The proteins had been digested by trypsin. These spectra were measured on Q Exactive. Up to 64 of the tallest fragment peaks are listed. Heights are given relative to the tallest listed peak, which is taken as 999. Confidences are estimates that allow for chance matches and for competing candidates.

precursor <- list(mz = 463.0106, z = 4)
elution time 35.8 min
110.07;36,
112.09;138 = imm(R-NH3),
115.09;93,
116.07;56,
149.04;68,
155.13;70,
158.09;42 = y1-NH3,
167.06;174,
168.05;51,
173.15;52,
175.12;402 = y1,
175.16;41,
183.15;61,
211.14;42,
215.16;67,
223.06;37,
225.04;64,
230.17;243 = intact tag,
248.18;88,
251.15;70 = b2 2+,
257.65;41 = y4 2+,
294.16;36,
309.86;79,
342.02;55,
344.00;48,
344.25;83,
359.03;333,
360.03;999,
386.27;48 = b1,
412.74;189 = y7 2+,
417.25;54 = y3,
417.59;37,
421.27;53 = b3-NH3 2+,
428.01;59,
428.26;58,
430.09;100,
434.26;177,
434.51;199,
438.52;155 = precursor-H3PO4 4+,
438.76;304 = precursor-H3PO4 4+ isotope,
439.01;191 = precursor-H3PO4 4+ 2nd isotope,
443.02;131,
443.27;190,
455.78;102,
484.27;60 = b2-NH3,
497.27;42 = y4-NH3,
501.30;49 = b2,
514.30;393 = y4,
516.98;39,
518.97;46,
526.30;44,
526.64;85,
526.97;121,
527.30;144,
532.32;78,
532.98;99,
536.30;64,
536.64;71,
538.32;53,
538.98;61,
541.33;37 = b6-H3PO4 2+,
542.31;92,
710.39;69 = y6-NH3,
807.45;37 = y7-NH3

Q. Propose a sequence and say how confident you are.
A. (tmt)-RDK(tmt)S(ph)PGRPLER
Match probability: 99%

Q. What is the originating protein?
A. Citron Rho-interacting kinase (CIT, O14578), residues 1968 to 1978.

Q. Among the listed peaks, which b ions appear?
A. b1 and b2.